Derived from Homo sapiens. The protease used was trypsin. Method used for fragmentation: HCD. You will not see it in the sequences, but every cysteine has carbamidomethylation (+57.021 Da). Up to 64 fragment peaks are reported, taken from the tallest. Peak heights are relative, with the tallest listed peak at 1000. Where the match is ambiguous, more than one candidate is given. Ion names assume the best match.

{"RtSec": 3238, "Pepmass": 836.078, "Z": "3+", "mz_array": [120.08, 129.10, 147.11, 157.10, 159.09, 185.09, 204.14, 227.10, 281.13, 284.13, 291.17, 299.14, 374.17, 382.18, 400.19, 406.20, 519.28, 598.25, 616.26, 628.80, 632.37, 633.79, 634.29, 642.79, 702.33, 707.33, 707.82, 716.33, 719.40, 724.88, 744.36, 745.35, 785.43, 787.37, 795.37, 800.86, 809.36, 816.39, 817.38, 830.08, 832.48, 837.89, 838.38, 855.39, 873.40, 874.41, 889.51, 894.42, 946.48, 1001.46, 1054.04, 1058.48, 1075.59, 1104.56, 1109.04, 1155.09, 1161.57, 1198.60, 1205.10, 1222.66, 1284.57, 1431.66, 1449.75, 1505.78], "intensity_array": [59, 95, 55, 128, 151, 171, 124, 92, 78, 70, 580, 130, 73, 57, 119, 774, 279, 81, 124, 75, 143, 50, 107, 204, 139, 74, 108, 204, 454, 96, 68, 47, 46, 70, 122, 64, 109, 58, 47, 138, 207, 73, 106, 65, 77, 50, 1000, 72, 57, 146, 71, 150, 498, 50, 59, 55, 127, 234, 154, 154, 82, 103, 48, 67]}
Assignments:
- y9, 889.51
- y4, 406.20
- y3, 291.17
- y10, 1075.59
- y7, 719.40
- y5, 519.28
- y8, 832.48
- b13^2, 716.33
- b12^2, 642.79
- b2, 185.09
- y22^2, 1205.10
- y11, 1222.66
- imm W, 159.09
- b10, 1058.48
- b9, 1001.46
- y6, 632.37
- precursor-18^3, 830.08
- b3, 299.14
- a2, 157.10
- y21^2, 1161.57
- b6, 616.26
- y2, 204.14
- b4, 400.19
- b14^2, 809.36
- b13-17^2, 707.82
- b12-17^2, 634.29
- b13, 1431.66
- y13^2, 724.88
- y1-18, 129.10
- internal PE, 227.10
- b12, 1284.57
- b6-18, 598.25
- b3-18, 281.13
- b8, 873.40
- b13-18^2, 707.33
- b15^2, 837.89
- internal PEF, 374.17
- b16^2, 894.42
- y19^2, 1054.04
- internal GPE, 284.13
- b7, 744.36
- y14, 1505.78
- b8-18, 855.39
- b14-17^2, 800.86
- imm F, 120.08
- b4-18, 382.18
- y1, 147.11
- b12-18^2, 633.79
- y20^2, 1104.56
Ranked matches:
1) PSNTSEKEQGPEFWGLSLIN[Deamidated]SGK (very strong)
PTMs: deamidation on N20
Monoisotopic mass: 2505.2023 Da
Matched intensity: 87%
Species: Homo sapiens
Stretches of unproven order: S5-E6, P11-E12